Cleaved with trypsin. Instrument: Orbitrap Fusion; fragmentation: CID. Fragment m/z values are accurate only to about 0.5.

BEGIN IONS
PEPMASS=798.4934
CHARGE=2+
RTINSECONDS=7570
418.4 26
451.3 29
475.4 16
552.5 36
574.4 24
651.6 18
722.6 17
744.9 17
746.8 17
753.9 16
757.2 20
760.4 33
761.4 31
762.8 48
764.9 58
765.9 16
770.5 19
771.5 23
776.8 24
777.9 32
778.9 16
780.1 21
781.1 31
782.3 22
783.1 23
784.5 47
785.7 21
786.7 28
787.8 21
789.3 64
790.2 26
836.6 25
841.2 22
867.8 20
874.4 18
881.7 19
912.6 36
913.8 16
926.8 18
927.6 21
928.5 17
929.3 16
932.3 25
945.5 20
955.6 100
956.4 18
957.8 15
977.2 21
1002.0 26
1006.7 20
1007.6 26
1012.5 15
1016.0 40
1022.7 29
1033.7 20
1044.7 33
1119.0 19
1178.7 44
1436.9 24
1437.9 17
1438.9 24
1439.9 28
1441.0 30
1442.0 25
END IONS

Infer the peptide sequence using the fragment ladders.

Charge 2+ and m/z 798.4934 put the neutral mass of the precursor at 1594.972 Da.

We read the y series from the C-terminus, starting from water plus a proton (19.018):
y1 451.3: +432.3 = K(+304.21)
y2 552.5: +101.2 = T
y3 651.6: +99.1 = V
y4 722.6: +71.0 = A
y5 836.6: +114.0 = N
y6 1022.7: +186.1 = W
y 1178.7: +156.0 = perhaps R, or G + V (order unknown)
MH+ minus the last y ion: 417.3 = L/I with the terminal +304.21

Series: b; read from: N-terminus; start: a proton (1.007):
b1 418.4: +417.4 = L/I with the terminal +304.21
b2 475.4: +57.0 = G
b3 574.4: +99.0 = V
b4 760.4: +186.0 = W
b6 945.5: +185.1 = perhaps A + N, or G + Q (order unknown)
b7 1044.7: +99.2 = V
Going from the last b ion to the whole peptide (MH+ minus water): 533.3 = perhaps K(+304.21) + T (order unknown)

Match = [TMTpro]-IGVWNAVTK[TMTpro], mass (calc.) = 1594.969 Da. Telling L from I takes more than these masses.

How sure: 99%
Ion assignments: [(451.3, "y1+"), (552.5, "y2+"), (651.6, "y3+"), (722.6, "y4+"), (836.6, "y5+"), (1022.7, "y6+"), (1178.7, "y8+"), (418.4, "b1+"), (475.4, "b2+"), (574.4, "b3+"), (760.4, "b4+"), (945.5, "b6+"), (1044.7, "b7+"), (927.6, "b6-H2O+"), (789.3, "precursor-H2O++")]